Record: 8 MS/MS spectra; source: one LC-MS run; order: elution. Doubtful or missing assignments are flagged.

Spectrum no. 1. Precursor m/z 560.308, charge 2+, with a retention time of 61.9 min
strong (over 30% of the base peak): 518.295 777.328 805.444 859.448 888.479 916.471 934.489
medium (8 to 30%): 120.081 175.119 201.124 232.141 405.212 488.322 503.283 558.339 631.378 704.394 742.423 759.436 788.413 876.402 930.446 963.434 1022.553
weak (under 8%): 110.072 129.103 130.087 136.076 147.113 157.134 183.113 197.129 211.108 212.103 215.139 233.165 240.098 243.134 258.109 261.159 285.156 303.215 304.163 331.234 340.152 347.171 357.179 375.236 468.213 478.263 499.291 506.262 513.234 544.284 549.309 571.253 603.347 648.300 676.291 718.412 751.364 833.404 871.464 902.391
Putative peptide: AIETTDIISR with an M+1 precursor (probable)
Identified fragments: 157.134: a(2), 175.119: y(1), 375.236: y(3), 488.322: y(4), 603.347: y(5), 704.394: y(6), 788.413: y(7)-NH3, 805.444: y(7), 916.471: y(8)-H2O, 934.489: y(8)
Probably co-isolated: EILGTAQSVGC[Carbamidomethyl]NVDGR, 3+, precursor 559.28. Ions: 232.141: y(2), 243.134: b(2), 347.171: y(3), 777.328: y(7), 876.402: y(8), 963.434: y(9)

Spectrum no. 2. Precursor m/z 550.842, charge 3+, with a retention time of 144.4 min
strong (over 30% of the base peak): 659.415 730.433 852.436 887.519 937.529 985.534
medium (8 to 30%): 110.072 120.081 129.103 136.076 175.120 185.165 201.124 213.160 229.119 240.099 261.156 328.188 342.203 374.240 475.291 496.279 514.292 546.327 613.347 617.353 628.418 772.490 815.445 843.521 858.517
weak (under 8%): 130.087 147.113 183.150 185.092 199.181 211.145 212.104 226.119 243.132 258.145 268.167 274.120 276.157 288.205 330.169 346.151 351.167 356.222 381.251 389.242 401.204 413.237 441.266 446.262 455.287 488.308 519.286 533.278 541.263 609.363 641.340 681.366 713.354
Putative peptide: unassigned
Some peaks fit a peptide that may have been co-isolated: VLDIIATINK, 2+, precursor 550.34. Ions: 147.113: y(1), 213.160: b(2), 261.156: y(2), 328.188: b(3), 374.240: y(3), 475.291: y(4), 546.327: y(5), 772.490: y(7), 887.519: y(8)

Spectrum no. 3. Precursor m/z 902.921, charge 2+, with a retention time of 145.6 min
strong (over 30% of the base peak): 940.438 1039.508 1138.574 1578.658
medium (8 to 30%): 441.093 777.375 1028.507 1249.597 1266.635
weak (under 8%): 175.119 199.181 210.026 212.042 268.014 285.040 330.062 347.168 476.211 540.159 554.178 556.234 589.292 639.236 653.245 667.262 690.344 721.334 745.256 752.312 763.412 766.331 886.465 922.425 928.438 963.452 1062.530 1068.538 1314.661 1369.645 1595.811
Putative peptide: no peptide assigned

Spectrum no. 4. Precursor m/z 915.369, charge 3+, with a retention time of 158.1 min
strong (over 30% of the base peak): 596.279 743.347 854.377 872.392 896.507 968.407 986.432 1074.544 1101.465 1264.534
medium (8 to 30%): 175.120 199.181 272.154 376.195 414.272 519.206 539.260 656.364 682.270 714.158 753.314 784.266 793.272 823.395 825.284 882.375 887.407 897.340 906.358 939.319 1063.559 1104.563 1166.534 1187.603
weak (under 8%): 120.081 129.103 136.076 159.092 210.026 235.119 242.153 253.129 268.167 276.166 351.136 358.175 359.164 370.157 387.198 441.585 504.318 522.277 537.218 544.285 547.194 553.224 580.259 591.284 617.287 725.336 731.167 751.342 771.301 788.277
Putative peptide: no reliable match

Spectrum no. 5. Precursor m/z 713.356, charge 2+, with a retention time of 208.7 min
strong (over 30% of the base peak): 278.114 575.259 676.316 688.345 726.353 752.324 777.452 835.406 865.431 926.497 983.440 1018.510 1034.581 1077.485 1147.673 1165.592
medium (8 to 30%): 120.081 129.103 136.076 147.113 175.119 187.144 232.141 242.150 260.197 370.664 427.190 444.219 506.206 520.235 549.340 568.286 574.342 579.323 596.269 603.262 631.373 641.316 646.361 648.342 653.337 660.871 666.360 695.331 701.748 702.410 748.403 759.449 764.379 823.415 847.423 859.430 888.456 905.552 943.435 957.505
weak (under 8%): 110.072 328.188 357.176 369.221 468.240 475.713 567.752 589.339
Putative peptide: no peptide assigned

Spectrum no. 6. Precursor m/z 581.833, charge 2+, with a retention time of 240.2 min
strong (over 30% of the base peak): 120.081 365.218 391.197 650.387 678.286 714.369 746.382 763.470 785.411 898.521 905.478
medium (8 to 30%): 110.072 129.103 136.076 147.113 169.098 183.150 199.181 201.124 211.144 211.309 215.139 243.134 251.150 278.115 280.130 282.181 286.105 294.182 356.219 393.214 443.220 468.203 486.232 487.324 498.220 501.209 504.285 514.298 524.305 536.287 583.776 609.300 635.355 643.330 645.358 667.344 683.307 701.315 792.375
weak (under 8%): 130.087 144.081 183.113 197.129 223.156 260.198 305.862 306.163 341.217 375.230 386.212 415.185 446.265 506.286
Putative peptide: unassigned

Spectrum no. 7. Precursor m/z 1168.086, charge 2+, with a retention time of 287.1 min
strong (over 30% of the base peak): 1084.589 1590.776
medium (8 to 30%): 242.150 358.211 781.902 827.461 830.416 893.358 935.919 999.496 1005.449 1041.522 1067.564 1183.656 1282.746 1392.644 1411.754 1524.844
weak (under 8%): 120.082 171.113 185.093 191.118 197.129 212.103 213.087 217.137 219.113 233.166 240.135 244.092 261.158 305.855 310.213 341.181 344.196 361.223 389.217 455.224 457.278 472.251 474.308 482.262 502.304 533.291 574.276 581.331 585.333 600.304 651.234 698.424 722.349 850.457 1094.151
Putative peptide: unassigned

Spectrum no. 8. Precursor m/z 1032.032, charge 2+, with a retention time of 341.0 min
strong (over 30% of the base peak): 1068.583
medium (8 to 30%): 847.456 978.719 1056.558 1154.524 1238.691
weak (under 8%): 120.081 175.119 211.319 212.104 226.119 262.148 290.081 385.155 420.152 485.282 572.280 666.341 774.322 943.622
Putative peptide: QLC[Carbamidomethyl]EFFGIPMEILPNVR (probable)
Identified fragments: 120.081: imm. F, 175.119: y(1), 212.104: PN internal, 290.081: C[Carbamidomethyl]E internal, 385.155: b(3)-NH3, 485.282: y(4), 1068.583: y(9), 1238.691: y(11)

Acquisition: Species listed for the study: Homo sapiens and Toxoplasma gondii RH. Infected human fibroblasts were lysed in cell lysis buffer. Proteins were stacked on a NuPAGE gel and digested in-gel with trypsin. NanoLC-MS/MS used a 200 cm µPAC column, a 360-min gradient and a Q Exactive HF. Sample conditions: strain: RH AP2XII-1 mAID / AP2XI-2 mAID; material: infected human foreskin fibroblast cells; genotype: AP2XII-1 and AP2XI-2 conditional double knockdown (auxin-inducible degron); treatment: indole-3-acetic acid (AP2 depletion); time: 48 h; medium: DMEM with 10% fetal bovine serum. The digesting enzyme was trypsin. Instrument | Q Exactive HF.